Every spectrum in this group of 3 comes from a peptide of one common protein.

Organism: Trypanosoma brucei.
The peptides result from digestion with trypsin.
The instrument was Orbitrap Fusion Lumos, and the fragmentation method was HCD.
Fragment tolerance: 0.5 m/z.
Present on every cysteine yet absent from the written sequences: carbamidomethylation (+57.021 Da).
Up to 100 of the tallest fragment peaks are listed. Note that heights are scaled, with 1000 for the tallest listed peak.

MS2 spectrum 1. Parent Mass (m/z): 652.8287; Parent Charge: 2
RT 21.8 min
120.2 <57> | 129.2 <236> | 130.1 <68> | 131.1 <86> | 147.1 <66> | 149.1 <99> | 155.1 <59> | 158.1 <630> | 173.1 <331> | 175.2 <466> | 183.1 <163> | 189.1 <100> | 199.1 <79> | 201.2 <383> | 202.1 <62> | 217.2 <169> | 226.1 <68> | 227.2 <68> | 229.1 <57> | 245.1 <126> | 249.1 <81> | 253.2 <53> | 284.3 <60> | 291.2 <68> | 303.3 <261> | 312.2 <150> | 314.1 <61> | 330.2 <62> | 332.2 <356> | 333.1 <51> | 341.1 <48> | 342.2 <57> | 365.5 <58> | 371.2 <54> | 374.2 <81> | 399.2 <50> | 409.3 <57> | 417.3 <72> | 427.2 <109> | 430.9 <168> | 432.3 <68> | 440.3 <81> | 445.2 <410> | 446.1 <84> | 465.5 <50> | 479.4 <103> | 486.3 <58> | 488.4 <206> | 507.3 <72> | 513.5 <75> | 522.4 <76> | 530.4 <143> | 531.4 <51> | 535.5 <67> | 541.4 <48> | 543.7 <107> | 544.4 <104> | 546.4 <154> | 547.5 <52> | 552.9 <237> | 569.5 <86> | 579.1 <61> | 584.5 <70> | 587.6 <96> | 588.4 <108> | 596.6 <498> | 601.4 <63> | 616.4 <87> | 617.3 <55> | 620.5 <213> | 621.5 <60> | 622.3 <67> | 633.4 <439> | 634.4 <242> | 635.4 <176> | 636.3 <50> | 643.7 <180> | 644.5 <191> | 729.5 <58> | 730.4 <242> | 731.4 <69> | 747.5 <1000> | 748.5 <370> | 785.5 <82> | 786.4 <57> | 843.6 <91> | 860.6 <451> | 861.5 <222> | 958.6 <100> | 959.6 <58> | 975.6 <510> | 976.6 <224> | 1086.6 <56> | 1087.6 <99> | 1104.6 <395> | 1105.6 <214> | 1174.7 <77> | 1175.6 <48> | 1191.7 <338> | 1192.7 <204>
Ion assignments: y1 +R 175.2 | y2 +K 303.3 | y3 +E 432.3 | y4 +N 546.4 | y5 +S 633.4 | y6 +N 747.5 | y6^2+ 374.2 | y7 +I 860.6 | y7^2+ 430.9 | y8 +D 975.6 | y8^2+ 488.4 | y9 +E 1104.6 | y9^2+ 552.9 | y10 +S 1191.7 | y10^2+ 596.6 | b2 +LS 201.2 | b3 +E 330.2 | b4 +D 445.2 | y5-NH3 616.4 | y6-NH3 730.4 | y9-H2O 1086.6 | y9-NH3 1087.6 | y10-NH3 1174.7 | b2-H2O 183.1 | b3-H2O 312.2 | b4-H2O 427.2 | a2 173.1 | a4 417.3 | a5 530.4 | precursor-H2O^2+ 643.7 | b4 isotope 446.1 | y4 isotope 547.5 | y5 isotope 634.4 | y6-NH3 isotope 731.4 | y6 isotope 748.5 | y7 isotope 861.5 | y8 isotope 976.6 | y9 isotope 1105.6 | y10-NH3 isotope 1175.6 | y10 isotope 1192.7
Best match: LSEDINSNEKR
Reliability: near certain, 99%
Next best: none

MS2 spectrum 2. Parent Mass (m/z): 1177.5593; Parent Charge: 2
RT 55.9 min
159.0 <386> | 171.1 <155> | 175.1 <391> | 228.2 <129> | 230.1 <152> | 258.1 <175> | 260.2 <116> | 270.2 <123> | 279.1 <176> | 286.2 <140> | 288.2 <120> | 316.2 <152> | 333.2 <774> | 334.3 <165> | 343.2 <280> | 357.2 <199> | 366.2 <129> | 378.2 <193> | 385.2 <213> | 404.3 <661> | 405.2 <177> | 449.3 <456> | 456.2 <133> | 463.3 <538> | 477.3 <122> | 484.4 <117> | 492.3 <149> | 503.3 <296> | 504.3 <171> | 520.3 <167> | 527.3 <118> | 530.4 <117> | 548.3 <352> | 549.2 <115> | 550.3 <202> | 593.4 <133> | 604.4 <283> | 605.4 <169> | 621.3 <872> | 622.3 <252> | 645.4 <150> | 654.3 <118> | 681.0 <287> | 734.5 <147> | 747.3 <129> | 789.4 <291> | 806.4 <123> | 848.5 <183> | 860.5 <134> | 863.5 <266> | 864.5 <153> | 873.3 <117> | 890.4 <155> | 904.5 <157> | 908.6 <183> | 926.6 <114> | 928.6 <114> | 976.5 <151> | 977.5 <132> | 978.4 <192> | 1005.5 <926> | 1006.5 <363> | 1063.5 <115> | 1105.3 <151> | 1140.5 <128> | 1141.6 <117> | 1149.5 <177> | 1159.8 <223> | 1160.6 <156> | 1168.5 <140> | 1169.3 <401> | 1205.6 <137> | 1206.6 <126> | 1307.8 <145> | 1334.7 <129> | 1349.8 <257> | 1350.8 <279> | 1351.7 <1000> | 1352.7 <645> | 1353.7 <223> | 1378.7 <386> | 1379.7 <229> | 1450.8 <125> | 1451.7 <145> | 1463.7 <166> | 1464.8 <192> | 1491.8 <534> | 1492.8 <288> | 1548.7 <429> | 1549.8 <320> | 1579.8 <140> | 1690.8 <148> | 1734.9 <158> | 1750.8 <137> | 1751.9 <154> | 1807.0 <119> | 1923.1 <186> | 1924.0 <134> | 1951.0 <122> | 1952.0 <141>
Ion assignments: y4 492.3 | y6 +EL 734.5 | y7 +N 848.5 | y9 +YE 1140.5 | y11 +PN 1351.7 | y12 +V 1450.8 | y13 +E 1579.8 | y15 +VQ 1807.0 | b2 +AV 171.1 | b4 +YD 449.3 | b5 +V 548.3 | b8 +VQE 904.5 | y2-H2O 258.1 | y11-NH3 1334.7 | y14-NH3 1690.8 | b3-H2O 316.2 | b5-H2O 530.4 | a5 520.3 | a7 747.3 | precursor-H2O^2+ 1168.5 | b5 isotope 549.2 | y9 isotope 1141.6 | y11 isotope 1352.7
Best match: AVYDVVQEVPNYENELSEEK
Reliability: near certain, 99%
Next best: none

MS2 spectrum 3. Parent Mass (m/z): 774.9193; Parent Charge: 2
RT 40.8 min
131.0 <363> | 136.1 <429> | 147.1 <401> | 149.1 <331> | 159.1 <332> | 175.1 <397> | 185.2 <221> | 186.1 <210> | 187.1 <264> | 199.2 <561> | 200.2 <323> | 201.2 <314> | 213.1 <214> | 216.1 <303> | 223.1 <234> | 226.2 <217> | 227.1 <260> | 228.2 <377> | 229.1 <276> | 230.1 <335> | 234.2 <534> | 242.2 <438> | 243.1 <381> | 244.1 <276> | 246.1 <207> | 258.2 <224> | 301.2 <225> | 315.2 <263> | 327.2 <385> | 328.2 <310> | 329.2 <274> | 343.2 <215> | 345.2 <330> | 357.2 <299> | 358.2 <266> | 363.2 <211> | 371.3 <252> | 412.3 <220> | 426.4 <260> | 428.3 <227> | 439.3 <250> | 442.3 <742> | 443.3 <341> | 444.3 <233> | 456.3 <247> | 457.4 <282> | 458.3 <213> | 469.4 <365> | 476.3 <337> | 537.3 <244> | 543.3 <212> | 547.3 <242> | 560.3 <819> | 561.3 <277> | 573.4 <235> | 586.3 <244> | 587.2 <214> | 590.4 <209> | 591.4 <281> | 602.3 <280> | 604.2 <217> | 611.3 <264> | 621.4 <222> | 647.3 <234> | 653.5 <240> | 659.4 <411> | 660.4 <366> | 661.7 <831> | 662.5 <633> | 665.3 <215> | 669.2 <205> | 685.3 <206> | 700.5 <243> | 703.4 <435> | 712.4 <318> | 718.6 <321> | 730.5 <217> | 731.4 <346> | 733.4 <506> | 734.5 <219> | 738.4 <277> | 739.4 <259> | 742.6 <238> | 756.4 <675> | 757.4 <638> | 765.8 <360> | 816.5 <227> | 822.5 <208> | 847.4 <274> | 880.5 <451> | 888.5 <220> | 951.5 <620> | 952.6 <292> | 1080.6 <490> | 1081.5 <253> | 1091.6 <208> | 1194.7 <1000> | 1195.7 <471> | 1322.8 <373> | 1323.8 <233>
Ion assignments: y1 +K 147.1 | y2 +S 234.2 | y3 +E 363.2 | y4 +L 476.3 | y5 +D 591.4 | y7 +AA 733.4 | y8 +F 880.5 | y9 +A 951.5 | y10 +E 1080.6 | y11 +N 1194.7 | y12 +K 1322.8 | y13^2+ +L 718.6 | b2 +IL 227.1 | b4 +KN 469.4 | b7 +EAF 816.5 | y5-H2O 573.4 | a2 199.2 | a3 327.2 | precursor-H2O^2+ 765.8 | y7 isotope 734.5 | y9 isotope 952.6 | y10 isotope 1081.5 | y11 isotope 1195.7 | y12 isotope 1323.8
Best match: ILKNEAFAADLESK
Reliability: near certain, 99%
Next best: none

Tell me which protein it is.
Dynein heavy chain, putative (Tb03.27F10.490, Q57WX6).